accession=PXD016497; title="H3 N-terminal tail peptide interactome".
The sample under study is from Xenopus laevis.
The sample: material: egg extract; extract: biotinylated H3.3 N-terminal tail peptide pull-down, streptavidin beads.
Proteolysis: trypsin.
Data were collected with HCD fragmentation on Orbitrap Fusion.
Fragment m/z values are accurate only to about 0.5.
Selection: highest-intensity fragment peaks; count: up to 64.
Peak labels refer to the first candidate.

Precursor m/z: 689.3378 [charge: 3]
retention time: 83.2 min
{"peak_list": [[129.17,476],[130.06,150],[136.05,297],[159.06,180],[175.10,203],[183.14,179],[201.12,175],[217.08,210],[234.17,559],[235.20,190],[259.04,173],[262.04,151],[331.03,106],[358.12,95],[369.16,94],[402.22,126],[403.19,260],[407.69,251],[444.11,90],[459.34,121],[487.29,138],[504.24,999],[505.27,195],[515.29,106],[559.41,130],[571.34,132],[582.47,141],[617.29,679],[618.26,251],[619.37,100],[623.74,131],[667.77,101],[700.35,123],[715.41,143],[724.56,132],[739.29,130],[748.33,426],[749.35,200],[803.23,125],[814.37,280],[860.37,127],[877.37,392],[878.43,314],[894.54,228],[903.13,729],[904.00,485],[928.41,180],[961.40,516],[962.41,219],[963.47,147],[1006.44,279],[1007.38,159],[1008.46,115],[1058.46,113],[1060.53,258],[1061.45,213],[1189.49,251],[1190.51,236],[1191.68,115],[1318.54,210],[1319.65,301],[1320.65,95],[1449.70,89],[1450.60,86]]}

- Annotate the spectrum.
  175.10: y1, 403.19: y3, 504.24: y4, 617.29: y5, 748.33: y6, 877.37: y7, 1006.44: y8, 803.23: y13++, 903.13: y15++, 262.04: b2, 961.40: b8, 1060.53: b9, 1189.49: b10, 1318.54: b11, 1449.70: b12, 860.37: y7-NH3, 331.03: b3-H2O, 444.11: b4-H2O, 700.35: b6-NH3, 814.37: b7-H2O, 234.17: a2, 505.27: y4 M+1, 749.35: y6 M+1, 962.41: b8 M+1, 1007.38: y8 M+1, 1061.45: b9 M+1, 1190.51: b10 M+1, 1450.60: b12 M+1

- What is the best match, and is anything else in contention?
  NFSIRVDEVEEMLTNNR
Confidence: 99%

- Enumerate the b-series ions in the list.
  b2, b8, b9, b10, b11 and b12.

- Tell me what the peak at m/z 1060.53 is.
  Identity of m/z 1060.53: b9 - the first 9 residues (NFSIRVDEV), charge 1+.

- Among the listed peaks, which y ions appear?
  y1, y3, y4, y5, y6, y7, y8, y13 and y15.

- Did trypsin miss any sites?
  1 missed, following R5.